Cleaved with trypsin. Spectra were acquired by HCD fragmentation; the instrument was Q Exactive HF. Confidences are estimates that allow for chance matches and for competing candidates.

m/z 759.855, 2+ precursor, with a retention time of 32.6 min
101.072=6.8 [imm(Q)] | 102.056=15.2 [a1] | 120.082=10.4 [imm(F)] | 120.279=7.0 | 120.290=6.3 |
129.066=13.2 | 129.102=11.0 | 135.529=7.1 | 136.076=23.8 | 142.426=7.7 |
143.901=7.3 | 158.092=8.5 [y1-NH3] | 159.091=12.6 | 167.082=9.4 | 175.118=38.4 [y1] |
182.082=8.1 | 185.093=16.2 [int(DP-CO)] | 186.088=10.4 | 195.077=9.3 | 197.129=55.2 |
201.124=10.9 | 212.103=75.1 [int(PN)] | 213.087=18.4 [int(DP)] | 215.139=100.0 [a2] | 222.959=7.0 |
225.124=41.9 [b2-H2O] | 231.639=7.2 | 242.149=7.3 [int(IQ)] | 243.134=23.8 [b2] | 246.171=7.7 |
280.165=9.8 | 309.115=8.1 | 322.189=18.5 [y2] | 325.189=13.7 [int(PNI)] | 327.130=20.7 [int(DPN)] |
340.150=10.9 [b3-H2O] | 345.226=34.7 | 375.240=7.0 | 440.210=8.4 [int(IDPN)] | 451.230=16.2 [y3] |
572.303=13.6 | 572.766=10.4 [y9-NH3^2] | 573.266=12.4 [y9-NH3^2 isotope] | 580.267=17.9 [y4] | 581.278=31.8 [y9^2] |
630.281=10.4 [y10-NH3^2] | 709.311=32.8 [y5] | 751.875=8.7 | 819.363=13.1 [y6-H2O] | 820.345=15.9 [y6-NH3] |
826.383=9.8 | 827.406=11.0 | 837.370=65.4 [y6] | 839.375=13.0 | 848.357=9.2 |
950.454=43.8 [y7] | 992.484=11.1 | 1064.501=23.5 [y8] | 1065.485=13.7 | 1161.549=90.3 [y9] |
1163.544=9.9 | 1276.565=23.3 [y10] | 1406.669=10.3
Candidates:
1. EIDPNIQEEEFR (prob. 99%)
Modified residues: none; Chemical formula: C65H99N17O25; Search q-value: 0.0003; Residues the ladder does not order: E1-I2